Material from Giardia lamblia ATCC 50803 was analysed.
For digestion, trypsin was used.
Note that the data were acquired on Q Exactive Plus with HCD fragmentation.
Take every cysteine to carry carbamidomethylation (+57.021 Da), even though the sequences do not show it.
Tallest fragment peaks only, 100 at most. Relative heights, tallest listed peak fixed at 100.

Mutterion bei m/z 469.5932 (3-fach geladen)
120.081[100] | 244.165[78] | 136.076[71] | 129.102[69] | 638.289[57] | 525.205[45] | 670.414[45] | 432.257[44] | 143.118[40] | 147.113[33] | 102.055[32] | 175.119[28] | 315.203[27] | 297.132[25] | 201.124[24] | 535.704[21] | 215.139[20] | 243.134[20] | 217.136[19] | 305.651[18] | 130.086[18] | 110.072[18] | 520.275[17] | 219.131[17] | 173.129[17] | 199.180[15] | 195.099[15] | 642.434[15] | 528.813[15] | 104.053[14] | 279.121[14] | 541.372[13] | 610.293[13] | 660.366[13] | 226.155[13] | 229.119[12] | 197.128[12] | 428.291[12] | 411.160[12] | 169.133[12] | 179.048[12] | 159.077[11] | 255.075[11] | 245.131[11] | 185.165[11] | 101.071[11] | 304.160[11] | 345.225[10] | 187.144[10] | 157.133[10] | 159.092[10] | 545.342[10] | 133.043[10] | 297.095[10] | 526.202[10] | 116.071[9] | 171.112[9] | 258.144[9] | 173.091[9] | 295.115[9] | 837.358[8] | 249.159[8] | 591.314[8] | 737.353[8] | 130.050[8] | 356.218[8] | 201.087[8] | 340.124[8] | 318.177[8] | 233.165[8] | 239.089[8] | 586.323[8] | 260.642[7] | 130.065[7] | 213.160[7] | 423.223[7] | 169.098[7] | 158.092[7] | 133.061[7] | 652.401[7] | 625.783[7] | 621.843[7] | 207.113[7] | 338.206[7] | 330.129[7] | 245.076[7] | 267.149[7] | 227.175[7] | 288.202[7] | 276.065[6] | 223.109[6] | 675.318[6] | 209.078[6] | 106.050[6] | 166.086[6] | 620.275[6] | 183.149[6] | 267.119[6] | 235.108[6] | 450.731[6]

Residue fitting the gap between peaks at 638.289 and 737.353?
gap=99.064; residue=valine (V); residue mass=99.068

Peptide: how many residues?
It contains 13 residues.

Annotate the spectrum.
147.11 (y1 +K); 244.17 (y2 +P); 315.20 (y3 +A); 428.29 (y4 +L); 541.37 (y5 +L); 670.41 (y6 +E); 660.37 (y12(2+)); 340.12 (b3 +SDH); 411.16 (b4 +A); 525.21 (b5 +N); 638.29 (b6 +I); 737.35 (b7 +V); 129.10 (y1-H2O); 130.09 (y1-NH3); 226.16 (y2-H2O); 652.40 (y6-H2O); 620.28 (b6-H2O); 610.29 (a6); 338.21 (ELL-H2O internal); 356.22 (ELL internal); 102.06 (imm. E); 110.07 (imm. H)

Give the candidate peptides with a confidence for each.
SDHANIVELLAPK (99%)

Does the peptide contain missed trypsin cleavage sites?
None were missed.

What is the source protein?
Ankyrin repeat protein 1 (GL50803_00102023, A8B9I9, Giardia intestinalis), residues 758 to 770.

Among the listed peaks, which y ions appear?
y1, y2, y3, y4, y5, y6 and y12.

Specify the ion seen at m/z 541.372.
m/z 541.372 represents y5, namely the last 5 residues (LLAPK), charge 1+.